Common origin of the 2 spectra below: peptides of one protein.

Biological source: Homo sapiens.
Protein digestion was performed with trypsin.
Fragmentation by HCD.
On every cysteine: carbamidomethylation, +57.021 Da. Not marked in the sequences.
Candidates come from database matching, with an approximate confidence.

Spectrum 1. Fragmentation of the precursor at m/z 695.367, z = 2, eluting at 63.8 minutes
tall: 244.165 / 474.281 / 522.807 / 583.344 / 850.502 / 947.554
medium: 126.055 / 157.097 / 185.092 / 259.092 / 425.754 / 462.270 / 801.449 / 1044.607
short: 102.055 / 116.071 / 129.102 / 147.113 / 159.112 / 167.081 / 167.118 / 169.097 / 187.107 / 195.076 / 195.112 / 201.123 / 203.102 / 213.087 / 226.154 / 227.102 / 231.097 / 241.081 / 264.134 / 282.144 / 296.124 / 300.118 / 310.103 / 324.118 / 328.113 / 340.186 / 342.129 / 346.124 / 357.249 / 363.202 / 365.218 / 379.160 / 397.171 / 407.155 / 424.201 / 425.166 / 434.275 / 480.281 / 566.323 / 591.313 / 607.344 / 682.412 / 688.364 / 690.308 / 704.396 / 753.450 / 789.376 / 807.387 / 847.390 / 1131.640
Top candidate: EESPPPAVPEIPK
Posterior probability: 0.99
Other candidates: none
Annotated peaks: {"y1": 147.11, "y2": 244.17, "y3": 357.25, "y5": 583.34, "y6": 682.41, "y7": 753.45, "y8": 850.50, "y8(2+)": 425.75, "y9": 947.55, "y9(2+)": 474.28, "y10": 1044.61, "y10(2+)": 522.81, "y11": 1131.64, "y11(2+)": 566.32, "b2": 259.09, "b3": 346.12, "b8": 807.39, "y1-H2O": 129.10, "y2-H2O": 226.15, "b2-H2O": 241.08, "b3-H2O": 328.11, "b4-H2O": 425.17, "b7-H2O": 690.31, "b8-H2O": 789.38, "a1": 102.06, "a2": 231.10, "internal SP-CO": 157.10, "internal SP-H2O": 167.08, "internal PP-CO": 167.12, "internal PA": 169.10, "internal SP": 185.09, "internal PP": 195.11, "internal PE": 227.10, "internal SPP-H2O": 264.13, "internal SPP": 282.14, "internal PEI": 340.19, "internal PPPA": 363.20, "internal PPAV": 365.22, "internal PPPAV": 462.27, "internal PPAVPE": 591.31, "internal PAVPEI": 607.34}

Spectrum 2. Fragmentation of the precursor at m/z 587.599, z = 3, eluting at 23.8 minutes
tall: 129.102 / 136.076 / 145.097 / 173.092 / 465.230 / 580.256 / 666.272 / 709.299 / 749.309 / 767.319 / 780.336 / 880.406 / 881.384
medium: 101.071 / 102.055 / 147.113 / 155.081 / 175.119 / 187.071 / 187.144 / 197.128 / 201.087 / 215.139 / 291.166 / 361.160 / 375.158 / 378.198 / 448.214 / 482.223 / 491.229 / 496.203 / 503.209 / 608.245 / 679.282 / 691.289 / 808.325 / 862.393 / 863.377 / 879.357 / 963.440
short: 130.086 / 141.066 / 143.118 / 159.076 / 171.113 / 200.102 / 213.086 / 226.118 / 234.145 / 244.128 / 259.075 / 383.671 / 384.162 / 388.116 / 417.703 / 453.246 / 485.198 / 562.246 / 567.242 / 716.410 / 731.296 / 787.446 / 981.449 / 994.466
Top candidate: KDSGDYTITAEN(+0.98)SSGSK
Posterior probability: 0.99
Other candidates: none
Annotated peaks: {"y1": 147.11, "y2": 234.15, "y3": 291.17, "y4": 378.20, "y5": 465.23, "y6": 580.26, "y7": 709.30, "y8": 780.34, "y9": 881.38, "y10": 994.47, "b2": 244.13, "b5": 503.21, "b6": 666.27, "b7": 767.32, "b7(2+)": 384.16, "b8": 880.41, "b9": 981.45, "b9(2+)": 491.23, "y1-H2O": 129.10, "y1-NH3": 130.09, "y6-H2O": 562.25, "y7-H2O": 691.29, "y16-NH3(2+)": 808.33, "b2-H2O": 226.12, "b5-H2O": 485.20, "b7-H2O": 749.31, "b7-H2O(2+)": 375.16, "b8-H2O": 862.39, "b8-NH3": 863.38, "b9-H2O": 963.44, "b9-H2O(2+)": 482.22, "internal TA-CO": 145.10, "internal TA-H2O": 155.08, "internal TA": 173.09, "internal TI-CO": 187.14, "internal TI-H2O": 197.13, "internal AE": 201.09, "internal TI": 215.14, "E immonium": 102.06, "Y immonium": 136.08}

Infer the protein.
Titin (TTN, Q8WZ42).